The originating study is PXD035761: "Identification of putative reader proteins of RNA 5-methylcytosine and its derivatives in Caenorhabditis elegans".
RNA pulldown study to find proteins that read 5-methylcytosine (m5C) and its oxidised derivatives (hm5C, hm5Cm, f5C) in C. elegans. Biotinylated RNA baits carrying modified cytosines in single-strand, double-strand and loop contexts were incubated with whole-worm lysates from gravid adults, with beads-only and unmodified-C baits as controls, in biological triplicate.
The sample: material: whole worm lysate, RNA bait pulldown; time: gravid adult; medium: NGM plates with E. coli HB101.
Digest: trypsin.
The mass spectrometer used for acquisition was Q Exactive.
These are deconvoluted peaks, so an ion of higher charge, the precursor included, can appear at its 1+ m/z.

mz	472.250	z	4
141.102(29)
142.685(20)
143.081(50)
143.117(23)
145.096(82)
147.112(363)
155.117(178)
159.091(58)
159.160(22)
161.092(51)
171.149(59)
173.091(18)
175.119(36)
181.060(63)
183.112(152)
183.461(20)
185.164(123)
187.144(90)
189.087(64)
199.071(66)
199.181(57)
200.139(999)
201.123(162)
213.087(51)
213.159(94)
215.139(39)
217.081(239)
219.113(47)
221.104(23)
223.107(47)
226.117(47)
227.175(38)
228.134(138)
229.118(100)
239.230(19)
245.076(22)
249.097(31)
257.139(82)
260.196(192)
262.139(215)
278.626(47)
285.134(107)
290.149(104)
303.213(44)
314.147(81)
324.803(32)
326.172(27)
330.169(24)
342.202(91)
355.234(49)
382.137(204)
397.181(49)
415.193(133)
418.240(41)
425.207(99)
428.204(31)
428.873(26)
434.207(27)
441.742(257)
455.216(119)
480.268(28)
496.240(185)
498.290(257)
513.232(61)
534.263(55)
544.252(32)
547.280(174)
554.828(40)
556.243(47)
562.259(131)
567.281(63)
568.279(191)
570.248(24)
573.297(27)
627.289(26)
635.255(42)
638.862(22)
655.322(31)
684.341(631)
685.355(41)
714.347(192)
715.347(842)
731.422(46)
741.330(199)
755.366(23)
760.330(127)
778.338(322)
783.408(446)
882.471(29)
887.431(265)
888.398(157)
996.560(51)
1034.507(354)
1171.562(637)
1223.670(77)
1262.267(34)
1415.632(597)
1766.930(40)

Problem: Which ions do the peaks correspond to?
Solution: 147.11: y_1 +K | 303.21: y_2 +R | 418.24: y_3 +D | 547.28: y_4 +E | 684.34: y_5 +H | 783.41: y_6 +V | 882.47: y_7 +V | 441.74: y_7 2+ | 554.83: y_9 2+ +LL | 1223.67: y_10 +D | 415.19: b_3 +ERE | 562.26: b_4 +F | 778.34: b_6 +TD | 397.18: b_3-H2O | 544.25: b_4-H2O | 760.33: b_6-H2O | 534.26: a_4 | 342.20: int. DLL | 382.14: int. HED

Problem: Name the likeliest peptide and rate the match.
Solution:
1. EREFTDLLVVHEDRK [99%]

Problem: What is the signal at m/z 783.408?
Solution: At m/z 783.408: y_6, corresponding to the last 6 residues (VHEDRK), charge 1+.

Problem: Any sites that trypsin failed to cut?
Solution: No cut occurred after R2 and R14, so the count is 2.

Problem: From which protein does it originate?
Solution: Brix domain-containing protein F44G4.1 (F44G4.1, P54073), residues 224 to 238.